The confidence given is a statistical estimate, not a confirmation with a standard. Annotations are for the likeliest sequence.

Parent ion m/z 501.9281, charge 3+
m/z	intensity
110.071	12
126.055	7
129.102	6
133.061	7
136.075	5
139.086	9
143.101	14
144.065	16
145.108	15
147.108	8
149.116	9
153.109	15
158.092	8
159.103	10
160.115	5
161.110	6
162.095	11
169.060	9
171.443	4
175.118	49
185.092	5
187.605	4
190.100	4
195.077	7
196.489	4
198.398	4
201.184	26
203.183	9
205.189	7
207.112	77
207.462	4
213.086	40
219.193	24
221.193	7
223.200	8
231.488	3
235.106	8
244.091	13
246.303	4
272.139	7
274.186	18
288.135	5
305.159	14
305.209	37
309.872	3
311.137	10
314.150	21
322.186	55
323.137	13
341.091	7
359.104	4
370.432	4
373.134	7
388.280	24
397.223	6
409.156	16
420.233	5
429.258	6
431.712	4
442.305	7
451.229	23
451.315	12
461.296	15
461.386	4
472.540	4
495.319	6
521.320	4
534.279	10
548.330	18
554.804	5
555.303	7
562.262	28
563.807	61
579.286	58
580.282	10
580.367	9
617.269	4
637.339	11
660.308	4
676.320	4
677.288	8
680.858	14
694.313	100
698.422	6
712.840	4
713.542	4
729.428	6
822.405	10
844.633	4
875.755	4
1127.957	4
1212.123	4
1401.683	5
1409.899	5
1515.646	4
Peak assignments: y(1) +R at 175.118 | y(2) +F at 322.186 | y(3) +E at 451.229 | y(4) +Q at 579.286 | y(5) +D at 694.313 | y(6)²⁺ +K[iTRAQ8plex] at 563.807 | y(7)²⁺ +F at 637.339 | y(8)²⁺ +S at 680.858 | b(1) +[Acetyl]-T at 144.065 | y(1)-NH3 at 158.092 | y(2)-NH3 at 305.159 | y(4)-NH3 at 562.262 | y(5)-NH3 at 677.288 | y(6)-H2O²⁺ at 554.804 | b(2)-H2O at 213.086 | b(4)-NH3²⁺ at 397.223 | int SF-CO at 207.112 | int SF at 235.106 | int DQ at 244.091 | int DQE at 373.134 | int K[iTRAQ8plex]D at 548.330 | intact tag at 305.209 | y(6)-H2O²⁺+i at 555.303
Match: [Acetyl]-TSFK[iTRAQ8plex]DQEFR
Conf.: almost certain, 99%
PTMs: acetylation on the N-terminus and an iTRAQ 8-plex tag on K4; Molecular formula: C60[13C]7H102N17[15N]O21; Calculated mass: 1502.7672 Da; Precursor error: -3.1 ppm; Explained intensity: 54%; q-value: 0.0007; Protein: Serine hydroxymethyltransferase (SHMT, B5Y594); Taxon: Phaeodactylum tricornutum; Observed mass: 1502.762 Da

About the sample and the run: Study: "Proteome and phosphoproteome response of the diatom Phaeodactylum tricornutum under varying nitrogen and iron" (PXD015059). This sample is of Phaeodactylum tricornutum origin. The digest was prepared with trypsin. Acquisition was done on LTQ Orbitrap Velos.